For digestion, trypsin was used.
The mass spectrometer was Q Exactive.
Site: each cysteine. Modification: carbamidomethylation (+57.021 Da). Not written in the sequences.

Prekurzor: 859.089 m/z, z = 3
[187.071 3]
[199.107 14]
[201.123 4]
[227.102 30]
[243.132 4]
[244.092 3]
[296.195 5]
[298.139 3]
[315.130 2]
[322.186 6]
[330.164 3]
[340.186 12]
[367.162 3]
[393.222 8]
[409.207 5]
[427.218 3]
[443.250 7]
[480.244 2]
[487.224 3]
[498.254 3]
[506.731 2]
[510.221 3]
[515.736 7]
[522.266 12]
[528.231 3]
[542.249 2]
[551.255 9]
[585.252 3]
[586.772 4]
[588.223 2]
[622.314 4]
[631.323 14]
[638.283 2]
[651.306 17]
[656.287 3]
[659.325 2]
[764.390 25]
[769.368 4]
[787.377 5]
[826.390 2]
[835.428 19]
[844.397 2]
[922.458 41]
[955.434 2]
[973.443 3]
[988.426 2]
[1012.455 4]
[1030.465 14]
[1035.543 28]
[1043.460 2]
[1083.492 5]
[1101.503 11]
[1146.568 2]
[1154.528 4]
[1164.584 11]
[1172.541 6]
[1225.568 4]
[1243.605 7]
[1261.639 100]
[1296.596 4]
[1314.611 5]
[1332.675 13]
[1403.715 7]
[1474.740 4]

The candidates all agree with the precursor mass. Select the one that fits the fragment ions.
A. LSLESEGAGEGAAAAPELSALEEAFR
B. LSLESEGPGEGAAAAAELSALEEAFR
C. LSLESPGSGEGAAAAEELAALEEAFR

Candidate A. Matched ions (b and y): 24 for A, 12 for B and 8 for C.

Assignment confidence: near certain
Ion assignments:
int(EG)	187.071
int(PE-CO)	199.107
b2	201.123
int(PE)	227.102
int(LE)	243.132
int(GEG)	244.092
b3-H2O	296.195
int(APE)	298.139
int(EGAG)	315.130
y2	322.186
int(SLE)	330.164
int(PEL)	340.186
y3	393.222
int(PELS)	427.218
b4	443.250
int(PELSA)	498.254
y4	522.266
y11-H2O 2+	622.314
y11 2+	631.323
y5	651.306
b6	659.325
y6	764.390
b8-H2O	769.368
b8	787.377
b9-H2O	826.390
y7	835.428
b9	844.397
y8	922.458
b10-H2O	955.434
b10	973.443
b11-H2O	1012.455
b11	1030.465
y9	1035.543
b12-H2O	1083.492
b12	1101.503
y10-H2O	1146.568
b13-H2O	1154.528
y10	1164.584
b13	1172.541
b14-H2O	1225.568
y11	1261.639
b15-H2O	1296.596
b15	1314.611
y12	1332.675
y13	1403.715
y14	1474.740